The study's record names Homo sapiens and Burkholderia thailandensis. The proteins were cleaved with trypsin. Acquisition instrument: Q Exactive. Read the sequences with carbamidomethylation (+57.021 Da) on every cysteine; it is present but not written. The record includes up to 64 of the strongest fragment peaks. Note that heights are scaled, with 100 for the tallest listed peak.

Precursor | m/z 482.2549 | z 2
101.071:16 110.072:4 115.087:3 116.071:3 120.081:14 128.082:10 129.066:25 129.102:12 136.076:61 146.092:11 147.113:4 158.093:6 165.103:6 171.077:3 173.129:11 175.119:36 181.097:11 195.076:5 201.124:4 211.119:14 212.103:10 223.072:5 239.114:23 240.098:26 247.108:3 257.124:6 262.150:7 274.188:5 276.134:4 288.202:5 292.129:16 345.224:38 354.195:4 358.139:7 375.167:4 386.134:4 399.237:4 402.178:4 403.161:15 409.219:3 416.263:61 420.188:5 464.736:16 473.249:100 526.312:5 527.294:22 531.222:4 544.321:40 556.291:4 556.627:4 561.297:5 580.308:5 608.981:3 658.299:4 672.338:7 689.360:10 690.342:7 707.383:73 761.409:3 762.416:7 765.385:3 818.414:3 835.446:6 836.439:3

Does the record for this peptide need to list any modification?
Nope.

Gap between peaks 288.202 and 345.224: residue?
That is a gap of 57.022, so it matches glycine (G) (residue mass 57.021).

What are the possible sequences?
{"QQYQAGLR": "99%"}

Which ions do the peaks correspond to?
101.07,a1
129.07,int(AG)
136.08,imm Y
158.09,y1-NH3
175.12,y1
239.11,b2-H2O
240.10,b2-NH3
257.12,b2
288.20,y2
292.13,int(QY)
345.22,y3
354.20,y6++
399.24,y4-NH3
402.18,b3-H2O
403.16,b3-NH3
416.26,y4
420.19,b3
473.25,parent-H2O++
527.29,y5-NH3
531.22,b4-NH3
544.32,y5
658.30,b6-H2O
707.38,y6
818.41,y7-NH3
835.45,y7